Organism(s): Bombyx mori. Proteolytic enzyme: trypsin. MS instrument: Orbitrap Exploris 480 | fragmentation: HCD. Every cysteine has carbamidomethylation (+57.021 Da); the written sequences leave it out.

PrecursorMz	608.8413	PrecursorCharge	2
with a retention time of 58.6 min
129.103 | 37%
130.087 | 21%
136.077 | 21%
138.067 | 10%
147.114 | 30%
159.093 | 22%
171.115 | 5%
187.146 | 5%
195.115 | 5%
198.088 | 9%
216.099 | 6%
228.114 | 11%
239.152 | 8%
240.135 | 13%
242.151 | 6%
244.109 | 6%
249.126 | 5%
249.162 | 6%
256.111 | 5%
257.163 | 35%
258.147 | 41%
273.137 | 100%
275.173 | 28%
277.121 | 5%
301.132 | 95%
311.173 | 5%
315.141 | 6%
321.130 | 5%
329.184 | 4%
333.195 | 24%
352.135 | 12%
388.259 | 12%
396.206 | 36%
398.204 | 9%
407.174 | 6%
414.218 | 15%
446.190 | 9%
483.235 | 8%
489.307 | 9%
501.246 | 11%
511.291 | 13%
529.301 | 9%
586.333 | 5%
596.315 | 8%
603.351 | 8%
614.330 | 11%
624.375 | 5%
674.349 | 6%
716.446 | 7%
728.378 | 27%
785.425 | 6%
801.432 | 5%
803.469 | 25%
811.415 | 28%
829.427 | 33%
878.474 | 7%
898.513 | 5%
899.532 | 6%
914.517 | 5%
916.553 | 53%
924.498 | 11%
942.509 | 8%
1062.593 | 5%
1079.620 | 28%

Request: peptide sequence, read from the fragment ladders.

Neutral mass 1215.668 Da (precursor m/z 608.8413, 2+).

y ladder (C-terminus first), start = water + proton (19.018):
y1 147.114: +128.096 = K
y2 275.173: +128.059 = Q
y3 388.259: +113.086 = L/I
y4 489.307: +101.048 = T
y5 603.351: +114.044 = N
y7 803.469: +200.118 = perhaps L/I + S, or T + V (order unknown)
y8 916.553: +113.084 = L/I
y9 1079.620: +163.067 = Y
The gap from the last y ion to the whole peptide (MH+) is 137.06, which corresponds to H

From a start of one proton (1.007), the b ions read from the N-terminal end:
b2 301.132: +300.125 = perhaps H + Y, or N + W (order unknown)
b3 414.218: +113.086 = L/I
b4 501.246: +87.028 = S
b5 614.330: +113.084 = L/I
b6 728.378: +114.048 = N
b7 829.427: +101.049 = T
b8 942.509: +113.082 = L/I
Last b ion to whole peptide (MH+, less water): 256.16 = perhaps K + Q (order unknown)

The match is the peptide HYLSLNTIQK. Its calculated mass is 1215.661 Da. The steps do not tell L from I, so the letters chosen there are not shown by the ladders.

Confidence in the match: almost certain, 99%
Ions assigned: 147.114 y1+, 275.173 y2+, 388.259 y3+, 489.307 y4+, 603.351 y5+, 803.469 y7+, 916.553 y8+, 1079.620 y9+, 301.132 b2+, 414.218 b3+, 501.246 b4+, 614.330 b5+, 728.378 b6+, 829.427 b7+, 942.509 b8+, 129.103 y1-H2O+, 130.087 y1-NH3+, 257.163 y2-H2O+, 258.147 y2-NH3+, 899.532 y8-NH3+, 1062.593 y9-NH3+, 396.206 b3-H2O+, 483.235 b4-H2O+, 811.415 b7-H2O+, 924.498 b8-H2O+, 273.137 a2+, 801.432 a7+, 914.517 a8+, 198.088 internal-NT-H2O, 216.099 internal-NT, 242.151 internal-IQ, 311.173 internal-LNT-H2O, 329.184 internal-LNT, 136.077 imm(Y)